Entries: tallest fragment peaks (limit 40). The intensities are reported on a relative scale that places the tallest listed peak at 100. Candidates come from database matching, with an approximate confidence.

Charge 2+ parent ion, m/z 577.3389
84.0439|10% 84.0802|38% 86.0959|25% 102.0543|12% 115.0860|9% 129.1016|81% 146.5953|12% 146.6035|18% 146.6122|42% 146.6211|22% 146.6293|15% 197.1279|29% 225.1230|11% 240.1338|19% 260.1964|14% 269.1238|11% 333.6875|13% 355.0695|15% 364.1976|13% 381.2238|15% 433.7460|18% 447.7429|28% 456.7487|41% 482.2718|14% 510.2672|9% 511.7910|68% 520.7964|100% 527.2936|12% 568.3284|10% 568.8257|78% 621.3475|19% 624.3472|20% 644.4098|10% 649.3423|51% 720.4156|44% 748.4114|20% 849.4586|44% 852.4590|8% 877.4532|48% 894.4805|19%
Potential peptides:
* (-17.03)-QLRERVEKL 99%
Elemental formula: C50H88N16O15
Backbone bonds with an ion: 6 of 8
Order not shown by the fragments: Q1-L2, V6-E7
Ion assignments:
ion	m/z
parent-NH3 2+	568.8257
b8 2+	511.7910
b5-NH3	649.3423
b7-NH3	877.4532
imm(K-NH3)	84.0802
a2	197.1279
b7 2+	447.7429
imm(L/I)	86.0959
b6-NH3	748.4114
b7	894.4805
b3	381.2238
y2	260.1964
a4	482.2718
b5 2+	333.6875
b3-NH3	364.1976
imm(E)	102.0543
b2	225.1230
y5	644.4098
parent-H2O 2+	568.3284
a1	84.0439
b4	510.2672

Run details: Material from Homo sapiens was analysed. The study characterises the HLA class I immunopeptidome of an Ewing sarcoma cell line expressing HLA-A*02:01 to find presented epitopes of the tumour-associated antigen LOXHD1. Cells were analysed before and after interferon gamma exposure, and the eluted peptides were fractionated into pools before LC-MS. Sample details: run type: fraction series; strain: SK-N-MC expressing HLA-A*02:01; material: cells; health: Ewing sarcoma; treatment: interferon gamma; dose: 100 IU/mL; time: 24 h; extract: HLA class I peptides (bb7.2 immunoprecipitation); fraction: 4. Enzyme field: none; sample not digested. Run on Orbitrap Fusion, fragmented with HCD.